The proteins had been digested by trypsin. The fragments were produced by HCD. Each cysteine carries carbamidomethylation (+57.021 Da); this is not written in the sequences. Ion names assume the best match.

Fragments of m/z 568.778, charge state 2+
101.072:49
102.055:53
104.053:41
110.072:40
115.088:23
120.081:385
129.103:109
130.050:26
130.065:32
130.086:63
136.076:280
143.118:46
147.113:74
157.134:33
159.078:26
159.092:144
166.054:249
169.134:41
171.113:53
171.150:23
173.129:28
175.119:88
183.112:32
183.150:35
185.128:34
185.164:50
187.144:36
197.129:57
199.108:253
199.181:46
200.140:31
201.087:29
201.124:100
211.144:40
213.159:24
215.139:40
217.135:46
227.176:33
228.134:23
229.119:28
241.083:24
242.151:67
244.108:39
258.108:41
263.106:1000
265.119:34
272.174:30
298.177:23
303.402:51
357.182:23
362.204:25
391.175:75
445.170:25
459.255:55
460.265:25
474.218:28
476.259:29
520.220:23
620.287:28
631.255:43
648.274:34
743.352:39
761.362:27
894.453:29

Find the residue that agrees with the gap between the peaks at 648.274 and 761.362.
Spacing 113.088 -> leucine or isoleucine (L/I), residue mass 113.084.

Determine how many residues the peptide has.
Peptide length = 9 residues.

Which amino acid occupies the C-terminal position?
M, that is, methionine.

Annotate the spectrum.
166.054 (y1), 263.106 (y2), 258.108 (b2), 648.274 (b5), 761.362 (b6), 199.108 (y2-CH4SO), 241.083 (b2-NH3), 445.170 (b4-NH3), 631.255 (b5-NH3), 743.352 (b6-H2O), 101.072 (a1), 620.287 (a5), 183.150 (int. IP-CO), 199.181 (int. II-CO), 211.144 (int. IP), 227.176 (int. II), 244.108 (int. GW), 391.175 (int. FGW), 520.220 (int. EFGW), 102.055 (immonium E), 104.053 (immonium M), 120.081 (immonium F), 159.092 (immonium W)

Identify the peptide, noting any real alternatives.
QEFGWIIPM(ox)
Reliability: confident

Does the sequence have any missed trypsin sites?
The peptide contains none.

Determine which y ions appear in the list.
y1 and y2.

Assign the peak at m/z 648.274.
m/z 648.274, ion b5, the first 5 residues (QEFGW), charge 1+.